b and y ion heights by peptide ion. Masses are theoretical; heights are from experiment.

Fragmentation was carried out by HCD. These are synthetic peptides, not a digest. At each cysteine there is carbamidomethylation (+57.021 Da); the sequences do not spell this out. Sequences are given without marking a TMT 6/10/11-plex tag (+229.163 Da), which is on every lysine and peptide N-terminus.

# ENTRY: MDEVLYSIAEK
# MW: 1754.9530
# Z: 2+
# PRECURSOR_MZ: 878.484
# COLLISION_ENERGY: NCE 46
Product m/z | I(rel) (%) | Ion
--- | --- | ---
605.280 | 100 | b3+
476.238 | 92 | b2+
704.349 | 49 | b4+
376.276 | 29 | y1+
817.433 | 26 | b5+
361.211 | 20 | b1+
576.355 | 14 | y3+
505.318 | 11 | y2+
980.496 | 7 | b6+
776.472 | 5 | y5+
689.440 | 4 | y4+
939.535 | 3 | y6+
1067.528 | 3 | b7+
1052.619 | 1 | y7+

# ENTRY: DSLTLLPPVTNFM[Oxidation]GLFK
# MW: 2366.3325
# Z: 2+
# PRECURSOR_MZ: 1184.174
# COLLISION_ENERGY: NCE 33
Product m/z | I(rel) (%) | Ion
--- | --- | ---
872.529 | 100 | b6+
759.445 | 93 | b5+
646.361 | 49 | b4+
1495.818 | 31 | y11+
545.313 | 17 | b3+
748.413 | 14 | y11++
376.276 | 13 | y1+
523.344 | 12 | y2+
693.450 | 11 | y4+
432.229 | 10 | b2+
345.197 | 8 | b1+
1202.644 | 4 | y8+
1398.765 | 4 | y10+
636.428 | 3 | y3+
969.582 | 3 | b7+
1608.902 | 3 | y12+
840.485 | 2 | y5+
987.553 | 2 | y6+
1101.596 | 2 | y7+

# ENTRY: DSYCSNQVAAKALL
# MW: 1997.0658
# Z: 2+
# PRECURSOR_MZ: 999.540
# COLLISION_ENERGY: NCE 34
Product m/z | I(rel) (%) | Ion
--- | --- | ---
345.197 | 100 | b1+
841.932 | 98 | b11++
877.451 | 91 | b12++
933.993 | 71 | b13++
1084.457 | 45 | b7+
815.555 | 38 | y6+
673.481 | 37 | y4+
1254.562 | 33 | b9+
432.229 | 32 | b2+
1183.525 | 28 | b8+
595.292 | 27 | b3+
744.518 | 26 | y5+
755.323 | 26 | b4+
956.398 | 26 | b6+
1325.599 | 16 | b10+
1403.788 | 12 | y11+